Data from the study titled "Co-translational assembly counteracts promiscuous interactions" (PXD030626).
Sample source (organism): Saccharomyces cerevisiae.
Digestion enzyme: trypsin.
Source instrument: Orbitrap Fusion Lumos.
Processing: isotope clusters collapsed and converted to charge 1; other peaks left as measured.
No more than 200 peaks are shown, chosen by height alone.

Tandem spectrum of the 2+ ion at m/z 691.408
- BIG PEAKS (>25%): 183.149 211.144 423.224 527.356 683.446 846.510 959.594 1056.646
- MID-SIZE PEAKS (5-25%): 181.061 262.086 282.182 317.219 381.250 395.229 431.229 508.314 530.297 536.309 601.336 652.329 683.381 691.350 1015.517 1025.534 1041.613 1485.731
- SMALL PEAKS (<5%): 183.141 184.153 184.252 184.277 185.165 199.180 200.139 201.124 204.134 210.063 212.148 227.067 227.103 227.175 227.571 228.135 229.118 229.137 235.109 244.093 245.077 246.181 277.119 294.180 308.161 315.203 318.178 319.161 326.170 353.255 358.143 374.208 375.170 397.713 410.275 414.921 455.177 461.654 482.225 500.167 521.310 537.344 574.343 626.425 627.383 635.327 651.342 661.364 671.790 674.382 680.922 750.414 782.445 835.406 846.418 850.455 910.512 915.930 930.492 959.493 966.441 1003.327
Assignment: (pyro)-ETLPLYGVPIAVK
P(correct): 75%
Neutral mass: 1380.801 Da
Explained peaks: 246.181 [y2]; 317.219 [y3]; 527.356 [y5]; 626.425 [y6]; 683.446 [y7]; 846.510 [y8]; 959.594 [y9]; 1056.646 [y10]; 326.170 [b3]; 423.224 [b4]; 536.309 [b5]; 627.383 [y12-NH3++]; 308.161 [b3-H2O]; 395.229 [a4]; 508.314 [a5]; 183.149 [internal LP-CO]; 211.144 [internal LP]; 282.182 [internal PIA]; 374.208 [internal PLY]; 381.250 [internal VPIA]; 431.229 [internal PLYG]; 530.297 [internal PLYGV]; 184.153 [internal LP-CO M+1]; 212.148 [internal LP M+1]